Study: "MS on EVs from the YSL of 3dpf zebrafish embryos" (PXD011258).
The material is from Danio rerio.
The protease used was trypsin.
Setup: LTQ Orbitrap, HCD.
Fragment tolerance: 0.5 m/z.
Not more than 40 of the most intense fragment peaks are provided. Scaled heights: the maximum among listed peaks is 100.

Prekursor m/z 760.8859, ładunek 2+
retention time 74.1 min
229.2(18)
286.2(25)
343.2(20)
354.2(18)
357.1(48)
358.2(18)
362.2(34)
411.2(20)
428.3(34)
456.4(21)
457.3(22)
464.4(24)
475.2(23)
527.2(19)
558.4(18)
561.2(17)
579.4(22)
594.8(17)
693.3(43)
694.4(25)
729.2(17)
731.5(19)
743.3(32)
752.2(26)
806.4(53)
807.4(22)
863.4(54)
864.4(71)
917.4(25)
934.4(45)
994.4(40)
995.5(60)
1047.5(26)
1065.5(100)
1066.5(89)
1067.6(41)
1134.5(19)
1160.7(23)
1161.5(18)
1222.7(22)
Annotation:
ion	m/z
b(4)	357.1
b(5)	456.4
b(6)	527.2
y(7)	693.3
y(7) isotope	694.4
precursor-H2O^2	752.2
y(8)	806.4
y(8) isotope	807.4
y(9)	863.4
y(10)	994.4
y(11)-H2O	1047.5
y(11)	1065.5
Match: ADIGVAMGITGSDVSK
Estimated confidence: fairly confident
Other contenders: none close
Modifications: none | Formula: C63H109N17O24S | Theoretical neutral mass: 1519.7552 Da | Bond coverage: 6 of 15 | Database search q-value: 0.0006 | Source protein: Sodium/potassium-transporting ATPase subunit alpha (atp1a2a, Q9DGL5) | Location: 722-737 | Protein's organism: Danio rerio